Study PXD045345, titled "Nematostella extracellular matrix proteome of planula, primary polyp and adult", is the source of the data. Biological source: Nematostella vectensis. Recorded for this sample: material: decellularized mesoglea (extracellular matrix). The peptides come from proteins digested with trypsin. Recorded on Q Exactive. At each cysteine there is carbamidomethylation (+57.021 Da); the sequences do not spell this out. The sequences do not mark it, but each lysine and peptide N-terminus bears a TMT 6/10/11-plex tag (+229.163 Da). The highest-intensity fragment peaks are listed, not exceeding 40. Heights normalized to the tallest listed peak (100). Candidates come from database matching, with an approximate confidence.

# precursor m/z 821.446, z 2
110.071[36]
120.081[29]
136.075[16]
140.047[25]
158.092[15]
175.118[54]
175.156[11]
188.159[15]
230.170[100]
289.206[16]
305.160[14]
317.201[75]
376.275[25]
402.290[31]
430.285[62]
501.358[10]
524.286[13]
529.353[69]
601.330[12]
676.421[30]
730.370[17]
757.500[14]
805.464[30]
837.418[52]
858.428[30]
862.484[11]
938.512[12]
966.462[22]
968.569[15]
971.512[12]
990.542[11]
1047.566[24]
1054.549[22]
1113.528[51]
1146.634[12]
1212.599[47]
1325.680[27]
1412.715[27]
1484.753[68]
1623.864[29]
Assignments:
175.12  y1
837.42  y8
966.46  y9
1113.53  y10
1212.60  y11
1325.68  y12
317.20  b1
430.29  b2
529.35  b3
676.42  b4
805.46  b5
862.48  b6
990.54  b7
1047.57  b8
1146.63  b9
158.09  y1-NH3
305.16  y2-NH3
289.21  a1
402.29  a2
501.36  a3
120.08  imm. F
230.17  intact tag
Top candidate: SIVFEGQGVSSFR
Confidence: 0.99
Elemental formula: C71[13C]4H117N18[15N]O22
Calculated monoisotopic mass: 1640.8725 Da
Matched intensity: 67%
Bond coverage: 10 of 12
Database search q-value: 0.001
Organism: Nematostella vectensis
Neutral mass: 1640.877 Da
Peptide ends: one end was not made by the enzyme
Stretches of unproven order: S10-F12